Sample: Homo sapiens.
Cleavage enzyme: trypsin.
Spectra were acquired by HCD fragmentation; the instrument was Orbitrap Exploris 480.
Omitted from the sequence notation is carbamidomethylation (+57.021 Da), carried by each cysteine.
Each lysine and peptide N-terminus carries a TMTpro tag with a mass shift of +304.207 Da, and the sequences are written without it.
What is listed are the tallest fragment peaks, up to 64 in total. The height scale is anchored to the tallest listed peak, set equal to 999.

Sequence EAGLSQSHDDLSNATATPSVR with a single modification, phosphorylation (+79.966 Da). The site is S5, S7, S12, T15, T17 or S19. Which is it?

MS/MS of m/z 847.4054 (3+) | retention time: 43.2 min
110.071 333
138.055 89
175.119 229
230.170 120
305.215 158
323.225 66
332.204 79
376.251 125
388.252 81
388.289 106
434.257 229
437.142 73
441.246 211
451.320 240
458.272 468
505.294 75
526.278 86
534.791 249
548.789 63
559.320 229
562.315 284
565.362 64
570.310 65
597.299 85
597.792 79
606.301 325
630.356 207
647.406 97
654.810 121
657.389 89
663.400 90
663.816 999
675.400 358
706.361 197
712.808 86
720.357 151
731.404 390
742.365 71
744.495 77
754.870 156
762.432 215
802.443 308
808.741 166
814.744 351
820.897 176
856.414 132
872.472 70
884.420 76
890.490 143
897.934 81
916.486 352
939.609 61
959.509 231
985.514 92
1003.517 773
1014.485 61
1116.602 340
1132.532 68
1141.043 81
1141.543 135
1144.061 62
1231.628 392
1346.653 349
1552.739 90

Localization to S7 is in line with b_5 at 762.432 and b_6 at 890.490; localization to S5 is not. On the basis of y_10 at 1003.517, y_12 at 1231.628 and y_13 at 1346.653, the site that fits is S7, not S12. The signal assigned to y_7 at 731.404, y_10 at 1003.517 and y_12 at 1231.628 is compatible with S7 and not with T15. The site is S7, that is, EAGLSQS[Phospho]HDDLSNATATPSVR.

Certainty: 0.99
Fragment assignments: 110.071 -> imm. H; 175.119 -> y_1; 305.215 -> whole tag; 434.257 -> b_1; 441.246 -> y_4-NH3; 458.272 -> y_4; 505.294 -> b_2; 548.789 -> b_8-H3PO4^2; 559.320 -> y_5; 562.315 -> b_3; 606.301 -> b_9-H3PO4^2; 630.356 -> y_6; 647.406 -> a_4; 657.389 -> b_4-H2O; 663.816 -> b_10-H3PO4^2; 675.400 -> b_4; 712.808 -> b_10^2; 720.357 -> b_11-H3PO4^2; 731.404 -> y_7; 742.365 -> y_14^2; 762.432 -> b_5; 802.443 -> y_8; 814.744 -> precursor-H3PO4^3; 820.897 -> b_13-H3PO4^2; 856.414 -> b_14-H3PO4^2; 872.472 -> b_6-H2O; 884.420 -> y_17-H3PO4^2; 890.490 -> b_6; 916.486 -> y_9; 959.509 -> b_7-H3PO4; 985.514 -> y_10-H2O; 1003.517 -> y_10; 1116.602 -> y_11; 1231.628 -> y_12; 1346.653 -> y_13; 1552.739 -> y_15-H3PO4